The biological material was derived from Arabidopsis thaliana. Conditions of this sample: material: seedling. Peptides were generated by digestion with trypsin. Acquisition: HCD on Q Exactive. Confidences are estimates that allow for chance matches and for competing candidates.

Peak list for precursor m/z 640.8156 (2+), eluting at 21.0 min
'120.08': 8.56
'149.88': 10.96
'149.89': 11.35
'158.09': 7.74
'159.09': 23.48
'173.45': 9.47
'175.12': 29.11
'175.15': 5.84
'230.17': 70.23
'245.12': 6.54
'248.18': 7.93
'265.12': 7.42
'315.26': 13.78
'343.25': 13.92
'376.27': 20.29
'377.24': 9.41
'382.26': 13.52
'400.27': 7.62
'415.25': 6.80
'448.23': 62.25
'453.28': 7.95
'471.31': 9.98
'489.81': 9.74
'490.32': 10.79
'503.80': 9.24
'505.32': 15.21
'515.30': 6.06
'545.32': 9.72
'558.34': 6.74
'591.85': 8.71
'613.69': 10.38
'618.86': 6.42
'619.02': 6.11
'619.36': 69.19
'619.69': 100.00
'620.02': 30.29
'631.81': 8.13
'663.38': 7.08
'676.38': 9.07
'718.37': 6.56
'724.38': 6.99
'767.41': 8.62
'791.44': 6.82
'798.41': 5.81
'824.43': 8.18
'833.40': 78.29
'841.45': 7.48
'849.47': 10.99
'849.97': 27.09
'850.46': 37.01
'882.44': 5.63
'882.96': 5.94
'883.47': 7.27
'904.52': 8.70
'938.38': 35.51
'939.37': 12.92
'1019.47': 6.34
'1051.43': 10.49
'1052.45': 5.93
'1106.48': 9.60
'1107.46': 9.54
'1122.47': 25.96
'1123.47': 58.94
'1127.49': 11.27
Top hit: [TMT6plex]-LGASC[Carbamidomethyl]DWSR (secure)
Molecular formula: C51[13C]4H86N15[15N]O17S
Monoisotopic mass: 1279.6182 Da
Precursor mass error: -1.2 ppm
Intensity explained: 36%
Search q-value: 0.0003
Precursor neutral mass: 1279.617 Da
Residues the ladder does not order: none
Fragment annotation: y1-NH3 = 158.09, imm. W = 159.09, y1 = 175.12, whole tag = 230.17, y2-NH3 = 245.12, a1 = 315.26, b1 = 343.25, b2-H2O = 382.26, b2 = 400.27, y3 = 448.23, b3 = 471.31, b4 = 558.34, parent-H2O^2 = 631.81, b5 = 718.37, b6 = 833.40, y8 = 938.38, b7 = 1019.47